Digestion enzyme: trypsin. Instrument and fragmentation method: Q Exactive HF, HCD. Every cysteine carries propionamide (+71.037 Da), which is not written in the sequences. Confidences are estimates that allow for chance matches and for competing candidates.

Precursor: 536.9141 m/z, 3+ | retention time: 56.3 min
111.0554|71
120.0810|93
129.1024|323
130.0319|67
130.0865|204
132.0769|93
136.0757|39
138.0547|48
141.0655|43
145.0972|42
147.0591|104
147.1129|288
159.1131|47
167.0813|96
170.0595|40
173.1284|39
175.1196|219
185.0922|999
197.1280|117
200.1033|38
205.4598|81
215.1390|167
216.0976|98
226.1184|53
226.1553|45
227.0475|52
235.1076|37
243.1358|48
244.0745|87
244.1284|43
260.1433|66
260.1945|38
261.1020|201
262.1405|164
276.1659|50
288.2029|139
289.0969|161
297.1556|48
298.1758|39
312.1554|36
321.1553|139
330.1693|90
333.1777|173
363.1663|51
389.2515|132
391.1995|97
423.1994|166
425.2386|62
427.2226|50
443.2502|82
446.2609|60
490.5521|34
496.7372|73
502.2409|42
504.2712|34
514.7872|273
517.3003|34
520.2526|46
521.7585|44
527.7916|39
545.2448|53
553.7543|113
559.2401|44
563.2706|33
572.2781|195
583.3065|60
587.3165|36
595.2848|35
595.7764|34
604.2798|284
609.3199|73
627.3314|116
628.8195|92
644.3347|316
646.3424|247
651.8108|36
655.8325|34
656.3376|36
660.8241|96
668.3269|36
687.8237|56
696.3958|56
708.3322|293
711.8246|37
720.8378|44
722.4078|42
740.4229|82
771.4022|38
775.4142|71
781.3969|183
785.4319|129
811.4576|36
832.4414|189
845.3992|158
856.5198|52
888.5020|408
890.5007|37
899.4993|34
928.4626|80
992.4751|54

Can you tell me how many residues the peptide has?
It contains 13 residues.

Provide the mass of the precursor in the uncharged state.
1607.720 Da, found by subtracting 1.00728 from the m/z and multiplying the difference by 3.

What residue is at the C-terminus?
Arginine, R.

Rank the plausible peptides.
NCLTNFHGM(+15.99)DLTR - near certain, 99%

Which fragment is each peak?
imm F at 120.0810, y1 at 175.1196, y4-NH3^2 at 244.1284, a2 at 261.1020, y2 at 276.1659, b2 at 289.0969, internal-DLT-H2O at 312.1554, internal-DLT at 330.1693, internal-TNF at 363.1663, y3 at 389.2515, y7-CH4SO^2 at 391.1995, y7^2 at 423.1994, y8^2 at 496.7372, y4 at 504.2712, y9-CH4SO^2 at 521.7585, y9-NH3^2 at 545.2448, y9^2 at 553.7543, y10-CH4SO^2 at 572.2781, y5-CH4SO at 587.3165, y10-H2O^2 at 595.2848, y10-NH3^2 at 595.7764, y10^2 at 604.2798, y11-CH4SO^2 at 628.8195, y6-CH4SO at 644.3347, y11-H2O^2 at 651.8108, y11^2 at 660.8241, y6 at 708.3322, y7-CH4SO at 781.3969, y7 at 845.3992, y8-CH4SO at 928.4626, y8 at 992.4751

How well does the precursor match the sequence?
Calculated m/z 536.9134 implies an error of +1.3 ppm.